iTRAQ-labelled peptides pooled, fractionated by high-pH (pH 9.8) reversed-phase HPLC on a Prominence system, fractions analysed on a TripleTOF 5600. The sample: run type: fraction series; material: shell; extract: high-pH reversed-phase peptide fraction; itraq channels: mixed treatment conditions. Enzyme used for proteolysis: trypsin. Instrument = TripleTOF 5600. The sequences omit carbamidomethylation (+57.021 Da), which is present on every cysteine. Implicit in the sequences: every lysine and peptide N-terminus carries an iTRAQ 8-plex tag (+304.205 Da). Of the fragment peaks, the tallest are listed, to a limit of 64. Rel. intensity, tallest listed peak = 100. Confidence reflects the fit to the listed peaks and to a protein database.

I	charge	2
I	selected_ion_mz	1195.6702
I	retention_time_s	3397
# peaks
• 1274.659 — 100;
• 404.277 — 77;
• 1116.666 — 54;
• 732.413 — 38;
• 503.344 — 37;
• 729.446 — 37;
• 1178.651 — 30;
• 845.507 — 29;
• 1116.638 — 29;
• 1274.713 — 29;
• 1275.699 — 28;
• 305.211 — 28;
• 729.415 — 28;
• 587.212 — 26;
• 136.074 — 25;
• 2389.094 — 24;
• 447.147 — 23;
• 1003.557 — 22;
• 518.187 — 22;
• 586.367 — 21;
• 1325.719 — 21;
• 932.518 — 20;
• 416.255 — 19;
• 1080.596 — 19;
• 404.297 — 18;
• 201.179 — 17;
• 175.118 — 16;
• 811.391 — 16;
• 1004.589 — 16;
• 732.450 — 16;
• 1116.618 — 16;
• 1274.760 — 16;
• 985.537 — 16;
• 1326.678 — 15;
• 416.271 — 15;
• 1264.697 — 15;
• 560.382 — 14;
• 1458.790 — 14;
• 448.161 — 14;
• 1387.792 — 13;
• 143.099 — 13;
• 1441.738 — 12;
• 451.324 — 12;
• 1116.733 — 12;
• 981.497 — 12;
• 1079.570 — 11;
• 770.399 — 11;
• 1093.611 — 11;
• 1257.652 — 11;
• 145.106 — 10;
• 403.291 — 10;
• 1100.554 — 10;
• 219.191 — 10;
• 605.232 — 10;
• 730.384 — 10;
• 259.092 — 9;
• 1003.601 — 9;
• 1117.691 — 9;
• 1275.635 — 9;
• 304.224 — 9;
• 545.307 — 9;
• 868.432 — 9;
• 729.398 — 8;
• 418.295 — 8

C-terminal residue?
R = arginine.

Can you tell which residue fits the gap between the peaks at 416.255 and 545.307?
Gap of 129.052 observed, consistent with residue mass 129.043 for glutamate (E).

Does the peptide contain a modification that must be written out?
Modifications to report: none.

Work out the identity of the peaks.
175.118 is y1, 416.255 is y4, 545.307 is y5, 729.415 is y7, 1274.659 is y12, 1458.790 is y14, 404.277 is b1, 503.344 is b2, 560.382 is b3, 732.413 is b5, 845.507 is b6, 932.518 is b7, 1003.557 is b8, 1116.666 is b9, 1257.652 is y12-NH3, 1441.738 is y14-NH3, 985.537 is b8-H2O, 136.074 is immonium Y, 305.211 is tag ion

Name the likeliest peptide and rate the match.
VVGGDISAIPGLYDAIEGAIR, 0.99

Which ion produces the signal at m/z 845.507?
The peak at m/z 845.507 is assigned to b6, which represents the first 6 residues (VVGGDI), charge 1+.

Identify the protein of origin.
Synaptotagmin (Ahy_A01g001268, A0A445EMS9), residues 218 to 238.